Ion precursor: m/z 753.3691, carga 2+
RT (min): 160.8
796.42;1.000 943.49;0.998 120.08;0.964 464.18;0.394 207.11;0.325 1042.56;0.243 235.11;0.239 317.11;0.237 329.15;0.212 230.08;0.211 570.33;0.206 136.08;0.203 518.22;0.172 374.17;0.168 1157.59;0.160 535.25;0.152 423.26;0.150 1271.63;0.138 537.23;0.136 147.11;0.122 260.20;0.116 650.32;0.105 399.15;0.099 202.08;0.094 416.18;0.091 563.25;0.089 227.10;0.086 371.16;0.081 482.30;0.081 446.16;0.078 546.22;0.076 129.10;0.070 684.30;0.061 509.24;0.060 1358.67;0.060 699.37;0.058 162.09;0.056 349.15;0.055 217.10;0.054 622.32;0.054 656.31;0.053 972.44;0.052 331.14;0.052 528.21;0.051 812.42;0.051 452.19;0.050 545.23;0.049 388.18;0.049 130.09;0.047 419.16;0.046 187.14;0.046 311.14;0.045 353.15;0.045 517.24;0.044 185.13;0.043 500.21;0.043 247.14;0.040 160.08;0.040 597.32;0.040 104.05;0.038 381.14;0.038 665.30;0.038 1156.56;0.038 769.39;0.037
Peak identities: imm. F = 120.08, y1-H2O+ = 129.10, y1-NH3+ = 130.09, imm. Y = 136.08, y1+ = 147.11, int. SN = 202.08, a2+ = 207.11, b2-H2O+ = 217.10, int. PE = 227.10, int. ND = 230.08, b2+ = 235.11, int. VF = 247.14, y2+ = 260.20, int. FY = 311.14, int. SND = 317.11, int. NDV = 329.15, b3-H2O+ = 331.14, b3+ = 349.15, int. FPE = 374.17, int. SNDV = 416.18, y3+ = 423.26, b4-H2O+ = 446.16, b4+ = 464.18, a5+ = 535.25, int. PEFY = 537.23, b5-H2O+ = 545.23, b5-NH3+ = 546.22, b5+ = 563.25, y4+ = 570.33, int. PEFYL = 650.32, y5+ = 699.37, y6+ = 796.42, y7+ = 943.49, y8+ = 1042.56, y9+ = 1157.59, y10+ = 1271.63, y11+ = 1358.67
Best candidate: FSNDVFPEFYLK
How sure: 99%
PTMs: none; Formula: C74H100N14O20; Calculated monoisotopic mass: 1504.7238 Da; Mass error: -0.1 ppm; Matched intensity: 83%; Protein match: Collagen alpha-3(VI) chain (COL6A3, P12111); Measured neutral mass: 1504.724 Da

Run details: Sample: Homo sapiens. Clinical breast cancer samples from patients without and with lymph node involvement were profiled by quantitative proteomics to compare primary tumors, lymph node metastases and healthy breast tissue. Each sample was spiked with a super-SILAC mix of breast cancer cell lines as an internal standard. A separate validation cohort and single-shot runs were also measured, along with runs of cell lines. Fragmentation: HCD.